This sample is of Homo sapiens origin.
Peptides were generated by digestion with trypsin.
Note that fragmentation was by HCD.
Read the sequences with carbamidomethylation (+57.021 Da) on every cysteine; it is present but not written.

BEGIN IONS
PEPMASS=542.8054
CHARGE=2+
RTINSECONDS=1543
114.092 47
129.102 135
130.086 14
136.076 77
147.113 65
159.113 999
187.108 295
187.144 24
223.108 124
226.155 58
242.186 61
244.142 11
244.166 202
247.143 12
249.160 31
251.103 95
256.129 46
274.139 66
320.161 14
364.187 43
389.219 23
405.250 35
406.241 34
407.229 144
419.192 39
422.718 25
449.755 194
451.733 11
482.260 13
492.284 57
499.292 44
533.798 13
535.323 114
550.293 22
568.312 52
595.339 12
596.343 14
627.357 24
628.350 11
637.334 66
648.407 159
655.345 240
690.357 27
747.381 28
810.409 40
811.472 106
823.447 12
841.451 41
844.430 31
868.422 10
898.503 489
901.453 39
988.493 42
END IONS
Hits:
#1 SVSYIKYPK - 99%
Mass error: -0.2 ppm; Cleavages seen: 8 of 8; Protein match: WD repeat-containing protein WRAP73 (WRAP73, Q9P2S5); Protein positions: 125-133; Taxon: Homo sapiens; Measured neutral mass: 1083.596 Da
Matched peaks:
159.113  a2
898.503  y7
187.108  b2
244.166  y2
449.755  y7²⁺
648.407  y5
407.229  y3
129.102  y1-H2O
223.108  SY-CO internal
535.323  y4
811.472  y6
251.103  SY internal
136.076  imm Y
274.139  b3
147.113  y1
242.186  IK internal
226.155  y2-H2O
492.284  SYIK internal
568.312  YIKY internal
256.129  b3-H2O
499.292  y8²⁺
364.187  SYI internal
841.451  b7
419.192  b4-H2O
405.250  YIK internal
406.241  y6²⁺
389.219  y3-H2O
550.293  b5
130.086  y1-NH3
533.798  precursor-H2O²⁺